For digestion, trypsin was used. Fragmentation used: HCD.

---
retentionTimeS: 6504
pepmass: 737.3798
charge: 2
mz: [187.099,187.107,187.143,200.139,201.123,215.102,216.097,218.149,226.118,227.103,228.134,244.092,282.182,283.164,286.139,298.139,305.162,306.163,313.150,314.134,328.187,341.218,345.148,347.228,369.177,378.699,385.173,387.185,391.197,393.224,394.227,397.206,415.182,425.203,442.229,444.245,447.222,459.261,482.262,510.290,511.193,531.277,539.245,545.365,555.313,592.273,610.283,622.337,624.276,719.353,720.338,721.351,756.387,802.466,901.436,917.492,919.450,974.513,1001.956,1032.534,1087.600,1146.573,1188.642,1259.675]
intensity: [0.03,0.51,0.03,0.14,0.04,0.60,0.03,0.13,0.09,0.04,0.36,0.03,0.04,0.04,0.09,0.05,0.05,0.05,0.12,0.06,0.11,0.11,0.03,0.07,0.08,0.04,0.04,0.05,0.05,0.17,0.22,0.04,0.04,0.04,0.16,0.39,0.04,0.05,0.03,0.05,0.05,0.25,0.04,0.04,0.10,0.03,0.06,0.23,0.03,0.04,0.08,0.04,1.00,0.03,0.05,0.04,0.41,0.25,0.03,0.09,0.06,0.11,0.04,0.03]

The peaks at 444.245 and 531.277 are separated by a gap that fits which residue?
Measured gap 87.032 versus residue mass 87.032: a match to serine (S).

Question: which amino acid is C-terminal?
That is lysine (K).

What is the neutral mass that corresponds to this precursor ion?
1472.745 Da; that is (m/z − 1.00728) times 2.

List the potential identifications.
DVLNLYPQSPEAK [99%]

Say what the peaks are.
y2 at 218.149, y4 at 444.245, y5 at 531.277, y7 at 756.387, y7++ at 378.699, y8 at 919.450, y9 at 1032.534, y10 at 1146.573, b2 at 215.102, b3 at 328.187, b4 at 442.229, b5 at 555.313, y2-H2O at 200.139, y2-NH3 at 201.123, y8-H2O at 901.436, b4-NH3 at 425.203, a2 at 187.107, internal QS at 216.097, internal PQ at 226.118, internal PE at 227.103, internal LN at 228.134, internal PEA at 298.139, internal PQS at 313.150, internal SPE at 314.134, internal LNL at 341.218, internal SPEA at 385.173, internal NLY at 391.197, internal PQSPE at 539.245, internal PQSPEA at 610.283
Probable second peptide in the scan: DVATLGDAGEVVTVK (2+), giving b3 at 286.139, y3 at 347.228, b4 at 387.185, y5 at 545.365, y8 at 802.466, y9 at 917.492, y10 at 974.513, y11 at 1087.600, y12 at 1188.642, y13 at 1259.675